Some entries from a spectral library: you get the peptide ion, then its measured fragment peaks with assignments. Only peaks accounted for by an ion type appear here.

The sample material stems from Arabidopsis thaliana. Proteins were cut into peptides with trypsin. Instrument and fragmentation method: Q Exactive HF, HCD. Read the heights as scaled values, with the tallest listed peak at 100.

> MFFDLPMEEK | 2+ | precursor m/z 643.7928
104.05  11 [immonium M] / 120.08  100 [immonium F] / 129.10  8 [y1-H2O] / 130.09  1 [y1-NH3] / 147.11  7 [y1] /
251.12  64 [a2] / 258.15  2 [y2-H2O] / 263.10  3 [internal-FD] / 267.15  31 [internal-FF-CO] / 276.15  2 [y2] /
279.12  18 [b2] / 295.14  8 [internal-FF] / 358.14  5 [internal-PME] / 405.20  2 [y3] / 410.17  2 [internal-FFD] /
487.19  3 [internal-PMEE] / 541.21  3 [b4] / 615.28  2 [y5-H2O] / 633.29  29 [y5] / 746.37  14 [y6] /
861.40  16 [y7] / 1008.47  30 [y8] / 1155.53  7 [y9]
Confidence: 99%

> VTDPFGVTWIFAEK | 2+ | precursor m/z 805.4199
120.08  100 [immonium F] / 129.10  20 [y1-H2O] / 130.09  5 [y1-NH3] / 147.11  13 [y1] / 173.13  23 [a2] /
183.11  14 [b2-H2O] / 185.09  11 [internal-DP-CO] / 201.12  27 [b2] / 213.09  11 [internal-DP] / 217.13  22 [internal-PF-CO] /
245.13  15 [internal-PF] / 258.15  4 [y2-H2O] / 276.16  7 [y2] / 298.14  20 [b3-H2O] / 302.15  5 [internal-PFG] /
316.15  18 [b3] / 347.19  6 [y3] / 360.16  4 [internal-DPF] / 401.22  12 [internal-TWI] / 494.26  14 [y4] /
607.35  5 [y5] / 647.85  19 [y11++] / 648.35  24 [y11++ M+1] / 793.42  7 [y6] / 894.47  34 [y7] /
1050.56  32 [y9] / 1197.63  19 [y10] / 1294.68  24 [y11]
Confidence: 99%